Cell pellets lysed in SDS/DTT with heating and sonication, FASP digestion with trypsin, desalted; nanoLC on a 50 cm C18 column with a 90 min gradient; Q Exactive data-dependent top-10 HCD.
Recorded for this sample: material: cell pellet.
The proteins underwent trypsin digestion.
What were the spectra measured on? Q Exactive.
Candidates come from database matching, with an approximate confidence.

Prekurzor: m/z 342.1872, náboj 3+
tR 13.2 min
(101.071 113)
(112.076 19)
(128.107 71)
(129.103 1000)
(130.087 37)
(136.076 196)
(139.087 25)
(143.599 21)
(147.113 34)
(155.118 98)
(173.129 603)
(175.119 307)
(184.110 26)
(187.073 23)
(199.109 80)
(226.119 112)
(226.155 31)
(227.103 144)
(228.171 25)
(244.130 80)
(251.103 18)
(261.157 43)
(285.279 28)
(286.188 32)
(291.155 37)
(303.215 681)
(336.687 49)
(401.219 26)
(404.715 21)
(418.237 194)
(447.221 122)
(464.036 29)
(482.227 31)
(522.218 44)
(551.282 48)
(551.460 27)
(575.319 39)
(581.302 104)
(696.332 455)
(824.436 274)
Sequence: TVKDYDKR
Estimated probability: 99%
Modifications: none
Elemental formula: C44H73N13O15
Calculated mass: 1023.5349 Da
Intensity explained: 58%
Backbone bonds with an ion: 6 of 7
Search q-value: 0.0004
Protein: Uncharacterized protein (TPHV1_360002, A0A0B7GUX9)
Protein positions: 78-85
Residues whose order the peaks leave open: T1-V2
Annotation:
y2: 303.215
a2: 173.129
y5: 696.332
y1: 175.119
y6: 824.436
imm. Y: 136.076
y3: 418.237
y4: 581.302
int KD: 244.130
int KDYD: 522.218
y4^2: 291.155
y2-NH3: 286.188
y3-NH3: 401.219
int VK: 228.171
y2-NH3^2: 143.599